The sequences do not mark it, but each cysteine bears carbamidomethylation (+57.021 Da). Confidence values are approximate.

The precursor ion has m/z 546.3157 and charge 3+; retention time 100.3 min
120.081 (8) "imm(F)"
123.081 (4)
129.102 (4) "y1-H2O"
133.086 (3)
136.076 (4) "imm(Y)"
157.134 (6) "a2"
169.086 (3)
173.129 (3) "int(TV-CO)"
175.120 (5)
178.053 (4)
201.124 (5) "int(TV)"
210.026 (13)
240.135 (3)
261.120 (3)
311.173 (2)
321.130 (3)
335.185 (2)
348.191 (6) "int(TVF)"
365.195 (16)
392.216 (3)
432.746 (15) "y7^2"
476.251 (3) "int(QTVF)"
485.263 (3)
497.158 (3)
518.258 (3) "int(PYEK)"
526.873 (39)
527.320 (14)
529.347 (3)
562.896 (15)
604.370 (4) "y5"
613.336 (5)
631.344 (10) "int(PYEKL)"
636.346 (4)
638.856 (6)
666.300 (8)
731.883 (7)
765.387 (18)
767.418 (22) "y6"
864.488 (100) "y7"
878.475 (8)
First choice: ALQTVFIPYEKLSK
How sure: possible, 60%
Not ruled out: something else, possible, 40%
Neutral mass: 1635.925 Da

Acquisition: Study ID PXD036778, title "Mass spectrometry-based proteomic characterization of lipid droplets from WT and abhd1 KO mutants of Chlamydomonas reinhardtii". Source species: Chlamydomonas reinhardtii. Sample conditions: material: isolated lipid droplets; treatment: nitrogen starvation; genotype: abhd1-1 knockout. Peptides were produced with trypsin as the protease. Acquisition instrument: Q Exactive HF.